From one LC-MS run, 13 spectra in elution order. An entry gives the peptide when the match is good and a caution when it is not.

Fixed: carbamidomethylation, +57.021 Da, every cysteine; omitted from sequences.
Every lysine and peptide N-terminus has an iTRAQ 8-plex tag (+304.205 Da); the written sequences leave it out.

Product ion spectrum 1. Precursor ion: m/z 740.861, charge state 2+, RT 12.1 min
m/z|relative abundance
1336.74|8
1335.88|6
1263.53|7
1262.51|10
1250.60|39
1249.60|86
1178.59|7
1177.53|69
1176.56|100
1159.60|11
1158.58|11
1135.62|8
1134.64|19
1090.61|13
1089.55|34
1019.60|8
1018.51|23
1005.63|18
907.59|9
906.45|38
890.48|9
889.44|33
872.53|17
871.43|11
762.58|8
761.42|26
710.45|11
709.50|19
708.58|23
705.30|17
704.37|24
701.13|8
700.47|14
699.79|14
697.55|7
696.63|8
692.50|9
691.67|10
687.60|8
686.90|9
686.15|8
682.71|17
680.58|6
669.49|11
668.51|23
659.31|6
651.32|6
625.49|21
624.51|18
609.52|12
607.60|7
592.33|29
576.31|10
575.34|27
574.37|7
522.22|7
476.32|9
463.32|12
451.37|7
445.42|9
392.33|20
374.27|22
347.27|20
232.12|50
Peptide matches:
  SAEQGEVEN[Deamidated]GR (0.99)
Modifications: deamidation on N9
Measured neutral mass: 1479.707 Da
Ion assignments:
  232.12 y2
  347.27 y3
  392.33 b1
  445.42 b2-H2O or y8++
  463.32 b2
  476.32 y4
  574.37 b3-H2O
  575.34 y5
  576.31 y5 isotope
  592.33 b3
  704.37 y6
  761.42 y7
  762.58 y7 isotope
  871.43 y8-H2O
  889.44 y8
  890.48 y8 isotope
  906.45 b6
  907.59 b6 isotope
  1005.63 b7
  1018.51 y9
  1019.60 y9 isotope
  1089.55 y10
  1090.61 y10 isotope
  1134.64 b8
  1135.62 b8 isotope
  1249.60 b9
  1250.60 b9 isotope

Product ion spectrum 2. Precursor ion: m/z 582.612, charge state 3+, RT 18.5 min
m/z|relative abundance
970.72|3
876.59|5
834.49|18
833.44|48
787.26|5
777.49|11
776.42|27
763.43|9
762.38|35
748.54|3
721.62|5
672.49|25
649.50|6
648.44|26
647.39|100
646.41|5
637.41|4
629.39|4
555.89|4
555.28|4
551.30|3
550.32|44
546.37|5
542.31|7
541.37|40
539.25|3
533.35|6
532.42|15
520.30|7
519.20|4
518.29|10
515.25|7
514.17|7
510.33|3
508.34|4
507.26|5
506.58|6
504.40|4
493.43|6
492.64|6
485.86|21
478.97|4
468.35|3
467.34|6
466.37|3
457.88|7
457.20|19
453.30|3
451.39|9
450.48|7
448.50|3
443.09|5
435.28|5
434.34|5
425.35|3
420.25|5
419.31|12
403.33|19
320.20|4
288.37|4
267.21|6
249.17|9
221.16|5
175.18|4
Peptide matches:
  NIDEHAN[Deamidated]EDVER (0.75)
  something else (0.25)
Measured neutral mass: 1744.814 Da
Ion assignments:
  175.18 y1
  403.33 y3
  419.31 b1
  457.20 b5++
  485.86 y8++
  504.40 a2
  518.29 y4
  519.20 y4 isotope
  532.42 b2
  533.35 b2 isotope
  541.37 b7-H2O++ or y9-H2O++
  550.32 y9++ or b7++
  647.39 y5 or b3
  672.49 b9++
  762.38 y6
  763.43 y6 isotope
  776.42 b4
  777.49 b4 isotope
  833.44 y7
  834.49 y7 isotope

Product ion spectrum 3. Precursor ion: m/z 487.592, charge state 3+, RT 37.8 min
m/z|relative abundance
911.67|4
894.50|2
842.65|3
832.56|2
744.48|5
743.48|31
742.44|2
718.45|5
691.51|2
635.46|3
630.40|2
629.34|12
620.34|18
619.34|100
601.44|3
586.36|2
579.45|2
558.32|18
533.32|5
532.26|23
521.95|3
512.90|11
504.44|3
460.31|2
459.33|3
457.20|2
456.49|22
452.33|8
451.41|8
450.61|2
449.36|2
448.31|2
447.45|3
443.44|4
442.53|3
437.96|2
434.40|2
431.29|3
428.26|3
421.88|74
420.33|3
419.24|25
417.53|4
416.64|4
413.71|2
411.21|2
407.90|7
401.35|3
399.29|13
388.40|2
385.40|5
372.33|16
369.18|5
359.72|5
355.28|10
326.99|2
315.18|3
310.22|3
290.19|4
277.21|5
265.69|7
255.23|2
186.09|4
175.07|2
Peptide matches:
  D[Dehydrated]GVANVSIEDR (0.80)
  something else (0.20)
Measured neutral mass: 1459.754 Da
Ion assignments:
  175.07 y1
  290.19 y2
  310.22 y5++
  359.72 y6++
  372.33 b5++
  419.24 y3
  420.33 y3 isotope
  421.88 b6++
  431.29 a2
  456.49 b7-H2O++
  459.33 b2
  512.90 b8-H2O++
  532.26 y4
  533.32 y4 isotope
  558.32 b3
  586.36 b9++
  619.34 y5
  620.34 y5 isotope
  629.34 b4
  630.40 b4 isotope
  718.45 y6
  743.48 b5
  744.48 b5 isotope
  832.56 y7
  842.65 b6

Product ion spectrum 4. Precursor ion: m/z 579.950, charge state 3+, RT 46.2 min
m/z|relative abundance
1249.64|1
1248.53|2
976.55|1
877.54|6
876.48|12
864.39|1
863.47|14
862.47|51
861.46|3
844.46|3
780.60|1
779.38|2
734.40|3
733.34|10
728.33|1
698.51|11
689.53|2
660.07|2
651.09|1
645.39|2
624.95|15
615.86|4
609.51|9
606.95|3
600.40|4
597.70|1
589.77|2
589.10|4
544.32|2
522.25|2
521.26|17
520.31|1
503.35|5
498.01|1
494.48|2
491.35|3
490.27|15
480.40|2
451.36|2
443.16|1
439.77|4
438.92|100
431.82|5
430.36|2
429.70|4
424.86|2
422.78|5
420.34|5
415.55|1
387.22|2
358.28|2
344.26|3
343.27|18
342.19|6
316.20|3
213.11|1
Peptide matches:
  DTPDEPW[Dioxidation]AFPAR (0.90)
Modifications: dioxidation on W7
Measured neutral mass: 1736.828 Da
Ion assignments:
  343.27 y3
  420.34 b1
  431.82 b5++
  438.92 y7++
  490.27 y4
  491.35 y4 isotope
  521.26 b2
  522.25 b2 isotope
  609.51 y10++
  615.86 b8-H2O++
  624.95 b8++
  660.07 y11++
  698.51 b9++
  733.34 b4
  734.40 b4 isotope
  779.38 y6
  844.46 b5-H2O
  862.47 b5
  863.47 b5 isotope
  876.48 y7
  877.54 y7 isotope

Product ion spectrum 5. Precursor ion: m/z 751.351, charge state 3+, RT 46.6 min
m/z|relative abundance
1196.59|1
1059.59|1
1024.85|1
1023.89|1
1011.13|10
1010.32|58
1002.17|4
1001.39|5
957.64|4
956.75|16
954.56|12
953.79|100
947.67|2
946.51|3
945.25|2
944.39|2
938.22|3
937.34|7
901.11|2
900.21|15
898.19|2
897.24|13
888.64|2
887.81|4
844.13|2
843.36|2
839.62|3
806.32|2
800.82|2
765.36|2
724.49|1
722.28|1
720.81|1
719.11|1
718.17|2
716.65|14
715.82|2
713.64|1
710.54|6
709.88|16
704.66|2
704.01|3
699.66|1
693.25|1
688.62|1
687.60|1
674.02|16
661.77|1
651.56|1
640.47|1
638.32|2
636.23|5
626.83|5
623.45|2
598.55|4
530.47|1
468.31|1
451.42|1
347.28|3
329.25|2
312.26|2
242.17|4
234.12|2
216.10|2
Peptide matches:
  YCSSQIDAEM[Dioxidation]RDILQS (0.75)
  something else (0.25)
Measured neutral mass: 2251.031 Da
Ion assignments:
  234.12 y2
  329.25 y3-H2O
  347.28 y3
  839.62 b11++
  897.24 b12++
  953.79 b13++
  1010.32 b14++

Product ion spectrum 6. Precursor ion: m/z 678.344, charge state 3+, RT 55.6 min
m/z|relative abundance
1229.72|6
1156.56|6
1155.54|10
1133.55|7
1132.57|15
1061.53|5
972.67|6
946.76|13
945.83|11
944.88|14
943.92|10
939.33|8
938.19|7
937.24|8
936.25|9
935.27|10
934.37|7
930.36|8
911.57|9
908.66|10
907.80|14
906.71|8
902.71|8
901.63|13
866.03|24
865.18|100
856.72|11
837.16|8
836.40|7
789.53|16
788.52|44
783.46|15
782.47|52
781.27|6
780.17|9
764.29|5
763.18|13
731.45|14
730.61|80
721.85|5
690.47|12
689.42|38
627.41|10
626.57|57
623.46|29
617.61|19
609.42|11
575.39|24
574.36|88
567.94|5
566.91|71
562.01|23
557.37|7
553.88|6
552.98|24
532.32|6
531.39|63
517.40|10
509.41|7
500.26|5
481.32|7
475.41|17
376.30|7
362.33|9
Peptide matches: no peptide assigned
Measured neutral mass: 2032.010 Da

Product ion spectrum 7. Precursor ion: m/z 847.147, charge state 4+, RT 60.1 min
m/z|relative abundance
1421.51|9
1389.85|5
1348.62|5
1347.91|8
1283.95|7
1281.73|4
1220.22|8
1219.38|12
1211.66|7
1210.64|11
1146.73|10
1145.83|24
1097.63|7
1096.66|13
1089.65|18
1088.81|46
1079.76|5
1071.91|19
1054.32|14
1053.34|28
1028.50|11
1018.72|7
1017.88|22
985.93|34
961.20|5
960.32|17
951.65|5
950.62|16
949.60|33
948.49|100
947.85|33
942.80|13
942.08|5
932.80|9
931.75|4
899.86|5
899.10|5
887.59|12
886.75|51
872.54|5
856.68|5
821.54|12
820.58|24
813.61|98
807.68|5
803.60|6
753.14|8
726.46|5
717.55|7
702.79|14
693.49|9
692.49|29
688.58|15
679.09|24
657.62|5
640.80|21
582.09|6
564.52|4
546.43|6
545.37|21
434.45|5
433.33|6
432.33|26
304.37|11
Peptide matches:
  FTLDCTHPVED[Dehydrated]GIM[Oxidation]DAANFEQFLQER (0.20)
  FT[Dehydrated]LDCTHPVEDGIM[Oxidation]DAANFEQFLQER (0.20)
  FTLDCT[Dehydrated]HPVEDGIM[Oxidation]DAANFEQFLQER (0.20)
  FTLD[Dehydrated]CTHPVEDGIM[Oxidation]DAANFEQFLQER (0.15)
  something else (0.25)
Localization is not certain.
Measured neutral mass: 3384.559 Da
Ion assignments (first sequence):
  304.37 y2
  432.33 y3
  433.33 y3 isotope
  545.37 y4
  546.43 y4 isotope
  688.58 b9++
  692.49 y5
  693.49 y5 isotope
  753.14 b10++
  803.60 y6-NH3
  820.58 y6
  821.54 y6 isotope
  886.75 b13++
  949.60 y7
  950.62 y7 isotope
  960.32 b14++
  1017.88 b15++
  1053.34 b16++
  1088.81 b17++
  1096.66 y8
  1097.63 y8 isotope
  1145.83 b18++
  1210.64 y9
  1211.66 y9 isotope
  1219.38 b19++
  1281.73 y10
  1283.95 b20++
  1421.51 b22++

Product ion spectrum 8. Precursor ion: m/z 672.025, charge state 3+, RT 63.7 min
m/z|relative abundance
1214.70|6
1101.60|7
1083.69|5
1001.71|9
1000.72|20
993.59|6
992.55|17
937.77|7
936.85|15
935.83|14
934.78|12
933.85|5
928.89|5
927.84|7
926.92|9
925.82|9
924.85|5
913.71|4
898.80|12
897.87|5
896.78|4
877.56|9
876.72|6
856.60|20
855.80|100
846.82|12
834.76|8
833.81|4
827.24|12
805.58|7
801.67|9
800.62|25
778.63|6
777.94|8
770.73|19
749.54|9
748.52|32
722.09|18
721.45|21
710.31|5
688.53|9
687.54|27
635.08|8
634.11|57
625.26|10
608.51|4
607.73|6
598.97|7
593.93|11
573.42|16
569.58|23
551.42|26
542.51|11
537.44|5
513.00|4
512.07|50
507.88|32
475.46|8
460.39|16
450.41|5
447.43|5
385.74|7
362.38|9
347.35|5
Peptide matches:
  GLGTDEDSILNLLTAR plus a sodium ion in place of a proton (+21.982 Da), site not determined (0.90)
Measured neutral mass: 2013.053 Da
Ion assignments:
  347.35 y3
  362.38 b1
  447.43 a2
  460.39 y4
  475.46 b2
  507.88 b7++
  542.51 b8-H2O++
  551.42 b8++
  569.58 y10++
  573.42 y5
  598.97 b9-H2O++
  634.11 y11++
  687.54 y6
  688.53 y6 isotope
  721.45 b11++
  748.52 b5
  749.54 b5 isotope
  770.73 y14++
  777.94 b12++
  800.62 y7
  801.67 y7 isotope
  827.24 y15++
  834.76 b13++
  877.56 b6
  913.71 y8
  1000.72 y9
  1001.71 y9 isotope
  1101.60 b8
  1214.70 b9

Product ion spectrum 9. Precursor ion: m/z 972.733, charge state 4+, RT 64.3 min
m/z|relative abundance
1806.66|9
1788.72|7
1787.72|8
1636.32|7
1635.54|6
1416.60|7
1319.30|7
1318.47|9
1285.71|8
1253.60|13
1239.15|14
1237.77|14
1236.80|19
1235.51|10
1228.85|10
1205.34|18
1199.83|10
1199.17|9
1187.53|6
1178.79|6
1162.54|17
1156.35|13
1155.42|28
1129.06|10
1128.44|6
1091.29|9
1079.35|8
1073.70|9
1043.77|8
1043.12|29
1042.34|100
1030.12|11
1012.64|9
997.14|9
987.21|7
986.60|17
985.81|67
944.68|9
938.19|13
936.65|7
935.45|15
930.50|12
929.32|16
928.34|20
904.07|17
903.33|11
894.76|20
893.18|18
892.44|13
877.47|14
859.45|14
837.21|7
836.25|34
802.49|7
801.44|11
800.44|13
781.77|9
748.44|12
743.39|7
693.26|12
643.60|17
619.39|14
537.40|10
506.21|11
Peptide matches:
  RLGALEEPDVTGQLADLPEYYSW[Dioxidation]AEELTETR (0.85)
  something else (0.15)
Modifications: dioxidation on W23
Measured neutral mass: 3886.903 Da
Ion assignments:
  506.21 y4
  537.40 b7++
  619.39 y5
  643.60 b9++
  693.26 b10++
  743.39 b11++
  748.44 y6
  836.25 b13++
  859.45 y7-H2O
  877.47 y7
  892.44 b14++
  903.33 y14++
  928.34 b15++
  944.68 b6
  985.81 b16++
  1042.34 b17++
  1073.70 b7
  1155.42 b19++
  1235.51 y10-H2O
  1236.80 b20++
  1253.60 y10
  1285.71 b9
  1318.47 b21++
  1416.60 y11
  1635.54 b26++
  1787.72 y14-H2O

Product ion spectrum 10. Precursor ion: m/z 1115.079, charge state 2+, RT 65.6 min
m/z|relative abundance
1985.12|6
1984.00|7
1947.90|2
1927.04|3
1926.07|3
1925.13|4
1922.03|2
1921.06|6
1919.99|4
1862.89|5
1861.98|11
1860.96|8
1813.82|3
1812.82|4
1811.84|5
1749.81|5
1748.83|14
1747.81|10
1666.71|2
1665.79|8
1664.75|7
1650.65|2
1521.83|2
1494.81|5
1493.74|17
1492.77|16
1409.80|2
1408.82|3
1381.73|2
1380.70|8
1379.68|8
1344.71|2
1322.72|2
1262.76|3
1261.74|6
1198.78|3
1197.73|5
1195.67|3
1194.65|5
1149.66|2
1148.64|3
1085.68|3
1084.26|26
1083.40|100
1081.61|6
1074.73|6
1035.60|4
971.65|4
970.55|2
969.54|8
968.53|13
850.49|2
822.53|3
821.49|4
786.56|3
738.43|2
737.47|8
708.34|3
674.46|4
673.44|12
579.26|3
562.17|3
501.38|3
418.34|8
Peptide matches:
  LM[Oxidation]GDLGQLIFLEW[Dioxidation]DAR (0.85)
  something else (0.15)
Modifications: oxidation on M2 and dioxidation on W13
Measured neutral mass: 2228.143 Da
Ion assignments:
  418.34 b1
  562.17 y4-NH3
  579.26 y4
  708.34 y5
  737.47 b4
  738.43 b4 isotope
  821.49 y6
  850.49 b5
  968.53 y7
  969.54 y7 isotope
  1035.60 b7
  1081.61 y8
  1148.64 b8
  1149.66 b8 isotope
  1194.65 y9
  1195.67 y9 isotope
  1261.74 b9
  1262.76 b9 isotope
  1322.72 y10
  1379.68 y11
  1408.82 b10
  1409.80 b10 isotope
  1492.77 y12
  1521.83 b11
  1664.75 y14
  1665.79 y14 isotope
  1811.84 y15
  1812.82 y15 isotope
  1984.00 b14
  1985.12 b14 isotope

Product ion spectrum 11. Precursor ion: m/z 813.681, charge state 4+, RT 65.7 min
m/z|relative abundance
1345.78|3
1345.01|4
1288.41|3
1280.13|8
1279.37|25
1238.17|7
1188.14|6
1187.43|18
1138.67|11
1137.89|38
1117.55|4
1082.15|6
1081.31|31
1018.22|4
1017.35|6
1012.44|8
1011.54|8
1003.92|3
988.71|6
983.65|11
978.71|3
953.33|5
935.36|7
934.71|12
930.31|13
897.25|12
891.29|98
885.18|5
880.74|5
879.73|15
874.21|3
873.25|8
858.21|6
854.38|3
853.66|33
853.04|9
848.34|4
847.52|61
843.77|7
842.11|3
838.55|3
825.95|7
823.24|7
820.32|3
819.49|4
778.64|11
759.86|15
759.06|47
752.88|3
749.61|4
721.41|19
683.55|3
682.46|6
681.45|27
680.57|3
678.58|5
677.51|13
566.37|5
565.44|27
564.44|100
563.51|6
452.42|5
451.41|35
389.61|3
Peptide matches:
  NFDPPIEEFNDPYQQLVTTLIK, carrying a sodium ion in place of a proton (+21.982 Da) at an undetermined site (0.90)
Measured neutral mass: 3250.695 Da
Ion assignments:
  451.41 y1
  452.42 y1 isotope
  564.44 y2
  565.44 y2 isotope
  677.51 y3
  678.58 y3 isotope
  681.45 b3
  682.46 b3 isotope
  778.64 y4
  847.52 a5
  873.25 y12++
  879.73 y5
  880.74 y5 isotope
  930.31 y13++
  978.71 y6
  988.71 b6
  1003.92 y14++
  1081.31 b15++
  1117.55 b7
  1137.89 b16++
  1187.43 b17++
  1279.37 b19-H2O++
  1288.41 b19++

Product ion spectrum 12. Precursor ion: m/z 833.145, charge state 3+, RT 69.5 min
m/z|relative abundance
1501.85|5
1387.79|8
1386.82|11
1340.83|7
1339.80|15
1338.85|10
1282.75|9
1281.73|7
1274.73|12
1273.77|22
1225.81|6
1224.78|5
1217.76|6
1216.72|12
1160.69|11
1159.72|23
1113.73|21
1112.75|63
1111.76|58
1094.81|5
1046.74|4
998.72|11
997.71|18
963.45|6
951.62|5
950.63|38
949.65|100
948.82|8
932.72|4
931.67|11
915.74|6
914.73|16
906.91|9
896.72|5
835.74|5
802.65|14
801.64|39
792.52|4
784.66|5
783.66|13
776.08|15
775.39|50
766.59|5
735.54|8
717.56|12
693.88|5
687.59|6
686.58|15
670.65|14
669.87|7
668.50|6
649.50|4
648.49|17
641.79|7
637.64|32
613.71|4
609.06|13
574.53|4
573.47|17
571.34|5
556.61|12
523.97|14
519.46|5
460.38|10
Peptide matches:
  TLESVDPLGGLNT[Dehydrated]IDILTAIR (0.75)
  TLESVDPLGGLNTID[Dehydrated]ILTAIR (0.15)
Localization is not certain.
Measured neutral mass: 2496.413 Da
Ion assignments (first sequence):
  460.38 y4
  519.46 b2
  523.97 b7++
  556.61 y10++
  573.47 y5
  574.53 y5 isotope
  609.06 b9++
  637.64 b10++
  648.49 b3
  649.50 b3 isotope
  668.50 y6-H2O
  669.87 y13++
  686.58 y6
  687.59 y6 isotope
  717.56 b4-H2O or y14-H2O++
  735.54 b4
  775.39 y15++
  783.66 b13-H2O++ or y7-H2O
  792.52 b13++
  801.64 y7
  802.65 y7 isotope
  896.72 y8-H2O
  906.91 b15++
  914.73 y8
  915.74 y8 isotope
  931.67 b6-H2O
  932.72 b6-H2O isotope
  949.65 b6
  950.63 b6 isotope
  997.71 y9
  998.72 y9 isotope
  1094.81 y10-NH3
  1111.76 y10
  1159.72 b8
  1160.69 b8 isotope
  1216.72 b9
  1217.76 b9 isotope
  1224.78 y11
  1273.77 b10
  1274.73 b10 isotope
  1281.73 y12
  1338.85 y13
  1386.82 b11
  1387.79 b11 isotope

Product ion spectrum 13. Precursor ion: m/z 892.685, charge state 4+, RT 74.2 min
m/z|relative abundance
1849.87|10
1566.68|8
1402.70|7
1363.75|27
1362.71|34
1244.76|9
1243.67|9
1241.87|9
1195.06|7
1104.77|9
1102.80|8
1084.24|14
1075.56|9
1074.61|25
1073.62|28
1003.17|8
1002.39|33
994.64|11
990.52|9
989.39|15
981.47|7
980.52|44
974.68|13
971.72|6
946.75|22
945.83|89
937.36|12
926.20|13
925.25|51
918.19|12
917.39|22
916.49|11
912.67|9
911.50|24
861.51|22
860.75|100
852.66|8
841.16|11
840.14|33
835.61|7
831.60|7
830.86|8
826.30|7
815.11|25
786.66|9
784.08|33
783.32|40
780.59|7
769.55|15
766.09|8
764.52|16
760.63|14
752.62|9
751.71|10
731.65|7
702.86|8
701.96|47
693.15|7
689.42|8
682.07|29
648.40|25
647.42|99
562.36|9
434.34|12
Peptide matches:
  ELGVGQVDW[Dioxidation]GDNLGLRNLEVSCDLESGGSR (0.35)
  something else (0.65)
Measured neutral mass: 3566.711 Da
Ion assignments:
  434.34 b1
  689.42 b10++
  760.63 b5
  830.86 y15-H2O++
  840.14 y15++
  925.25 y17++
  945.83 b15++
  980.52 y9
  1102.80 b8

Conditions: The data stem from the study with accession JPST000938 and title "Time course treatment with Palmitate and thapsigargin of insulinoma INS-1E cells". Sample origin: Rattus rattus. For digestion, trypsin was used. Spectra from LTQ Orbitrap Velos, fragmentation method CID. Fragment tolerance: 0.5 m/z.